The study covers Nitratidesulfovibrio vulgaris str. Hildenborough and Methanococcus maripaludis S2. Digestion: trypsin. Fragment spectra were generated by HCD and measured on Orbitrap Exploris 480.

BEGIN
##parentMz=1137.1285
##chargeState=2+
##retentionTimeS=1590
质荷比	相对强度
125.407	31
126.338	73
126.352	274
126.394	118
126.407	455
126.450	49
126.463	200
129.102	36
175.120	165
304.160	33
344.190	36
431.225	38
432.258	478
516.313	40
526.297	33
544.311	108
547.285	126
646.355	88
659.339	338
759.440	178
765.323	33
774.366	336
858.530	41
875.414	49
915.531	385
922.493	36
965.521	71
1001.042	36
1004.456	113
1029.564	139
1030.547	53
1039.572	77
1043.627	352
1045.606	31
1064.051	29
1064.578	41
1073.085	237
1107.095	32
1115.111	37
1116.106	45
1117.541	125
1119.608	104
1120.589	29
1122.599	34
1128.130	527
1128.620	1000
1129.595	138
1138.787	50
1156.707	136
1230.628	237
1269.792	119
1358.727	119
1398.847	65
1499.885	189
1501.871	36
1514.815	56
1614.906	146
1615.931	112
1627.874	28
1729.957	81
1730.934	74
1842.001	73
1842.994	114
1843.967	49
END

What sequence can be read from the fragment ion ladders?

From precursor m/z 1137.1285 and charge 2+, the neutral mass comes to 2272.242 Da.

The y ladder begins at 19.018 (water plus a proton) and is read from the C-terminus:
y1 175.120: +156.102 = R
y2 304.160: +129.040 = E
y3 432.258: +128.098 = K
y4 547.285: +115.027 = D
y5 646.355: +99.070 = V
y6 759.440: +113.085 = L/I
y 915.531: +156.091 = perhaps R, or G + V (order unknown)
y 1043.627: +128.096 = K
y 1156.707: +113.080 = L/I
y 1269.792: +113.085 = L/I
y 1398.847: +129.055 = E
y 1499.885: +101.038 = T
y 1614.906: +115.021 = D
Intact peptide (MH+) less the final y ion: 658.34 = a stretch that the mass alone does not identify

Start at 1.007 (a proton) and follow the b series from the N-terminus:
b 344.190: +343.183 = a stretch that the mass alone does not identify
b 431.225: +87.035 = S
b 544.311: +113.086 = L/I
b 659.339: +115.028 = D
b 774.366: +115.027 = D
b 875.414: +101.048 = T
b 1004.456: +129.042 = E
b 1117.541: +113.085 = L/I
b 1230.628: +113.087 = L/I
b 1358.727: +128.099 = K
b 1514.815: +156.088 = perhaps R, or G + V (order unknown)
b 1842.001: +327.186 = a stretch that the mass alone does not identify
The gap from the last b ion to the whole peptide (MH+, less water) is 413.24, which corresponds to a stretch that the mass alone does not identify

Sequence with mass gaps: [343.183]SLDDTELLK[156.088]LVDKER. L stands for leucine or isoleucine, which have the same mass.

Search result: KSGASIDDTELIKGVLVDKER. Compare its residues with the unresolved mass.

Gap 343.183 -> KSGA (343.186)
Gap 156.088 -> GV (156.090)
The peptide's calculated mass is 2272.227 Da.

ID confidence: 99%
Assignments:
175.12,y1 +R
304.16,y2 +E
432.26,y3 +K
547.29,y4 +D
646.36,y5 +V
759.44,y6 +L
915.53,y8 +GV
1043.63,y9 +K
1156.71,y10 +I
1269.79,y11 +L
1398.85,y12 +E
1499.89,y13 +T
1614.91,y14 +D
1729.96,y15 +D
965.52,y17²⁺ +SI
1001.04,y18²⁺ +A
1029.56,y19²⁺ +G
1073.09,y20²⁺ +S
344.19,b4
431.23,b5 +S
544.31,b6 +I
659.34,b7 +D
774.37,b8 +D
875.41,b9 +T
1004.46,b10 +E
1117.54,b11 +L
1230.63,b12 +I
1358.73,b13 +K
1514.82,b15 +GV
1842.00,b18 +LVD
526.30,b6-H2O
516.31,a6
1128.13,p-H2O²⁺
1128.62,p-NH3²⁺
1842.99,b18 iso1